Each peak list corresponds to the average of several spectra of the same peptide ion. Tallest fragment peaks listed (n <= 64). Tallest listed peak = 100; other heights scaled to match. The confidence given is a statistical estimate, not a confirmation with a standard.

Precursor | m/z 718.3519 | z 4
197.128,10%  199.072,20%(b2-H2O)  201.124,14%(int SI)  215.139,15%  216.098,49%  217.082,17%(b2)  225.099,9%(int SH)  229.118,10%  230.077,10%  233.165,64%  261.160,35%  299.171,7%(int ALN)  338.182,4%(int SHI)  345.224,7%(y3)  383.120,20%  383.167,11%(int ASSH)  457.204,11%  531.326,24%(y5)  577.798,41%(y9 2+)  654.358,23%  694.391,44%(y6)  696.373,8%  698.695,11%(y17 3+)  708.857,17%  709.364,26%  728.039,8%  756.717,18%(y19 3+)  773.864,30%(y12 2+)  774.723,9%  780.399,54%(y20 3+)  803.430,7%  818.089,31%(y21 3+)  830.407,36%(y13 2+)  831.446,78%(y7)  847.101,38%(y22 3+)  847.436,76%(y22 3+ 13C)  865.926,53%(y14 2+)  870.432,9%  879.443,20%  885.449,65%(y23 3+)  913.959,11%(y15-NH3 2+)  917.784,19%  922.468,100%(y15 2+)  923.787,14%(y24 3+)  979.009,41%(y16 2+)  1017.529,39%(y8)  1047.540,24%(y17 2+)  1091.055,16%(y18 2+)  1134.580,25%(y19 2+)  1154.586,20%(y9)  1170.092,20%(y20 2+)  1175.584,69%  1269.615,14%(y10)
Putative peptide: TN(deam)N(deam)SIASSHILALNYDHWHYSVVAR
Estimated confidence: 99%
PTMs: deamidation on N2 and deamidation on N3; Chemical formula: C128H188N36O40; Theoretical neutral mass: 2869.3784 Da; Backbone bonds with an ion: 20 of 24; Source protein: Nucleoside-specific channel-forming protein Tsx (tsx, P0A927); Protein's organism: Escherichia coli

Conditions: The origin of the sample is Escherichia coli. The technique used to fragment the peptides was HCD.